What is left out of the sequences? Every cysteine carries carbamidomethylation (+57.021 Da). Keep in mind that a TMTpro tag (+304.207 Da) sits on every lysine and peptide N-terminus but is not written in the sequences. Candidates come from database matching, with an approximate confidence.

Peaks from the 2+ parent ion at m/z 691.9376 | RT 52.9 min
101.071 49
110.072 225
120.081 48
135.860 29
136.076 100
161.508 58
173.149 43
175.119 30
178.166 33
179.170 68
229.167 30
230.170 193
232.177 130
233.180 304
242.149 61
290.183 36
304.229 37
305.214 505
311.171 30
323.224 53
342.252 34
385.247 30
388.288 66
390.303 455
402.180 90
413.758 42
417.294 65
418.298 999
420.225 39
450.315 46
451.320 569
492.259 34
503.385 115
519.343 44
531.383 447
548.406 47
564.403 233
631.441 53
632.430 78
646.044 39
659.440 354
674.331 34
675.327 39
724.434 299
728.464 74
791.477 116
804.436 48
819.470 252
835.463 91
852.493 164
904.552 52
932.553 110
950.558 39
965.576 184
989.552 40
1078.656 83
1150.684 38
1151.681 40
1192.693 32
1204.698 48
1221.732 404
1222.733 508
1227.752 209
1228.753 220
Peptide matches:
* LLCGAIK: about even
Measured neutral mass: 1381.861 Da
Explained peaks:
- internal GAI, 242.149
- tag ion, 305.214
- a1, 390.303
- internal LCGA, 402.180
- b1, 418.298
- y1, 451.320
- a2, 503.385
- b2, 531.383
- y2, 564.403
- a5, 791.477
- b5, 819.470
- y5-NH3, 835.463
- y5, 852.493
- b6, 932.553
- y6, 965.576

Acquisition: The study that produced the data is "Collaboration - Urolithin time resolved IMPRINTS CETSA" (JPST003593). The sample comes from Homo sapiens. Conditions of this sample: strain: HEK293; material: cells; fraction: 2. The peptides result from digestion with trypsin. Acquired on Q Exactive with HCD.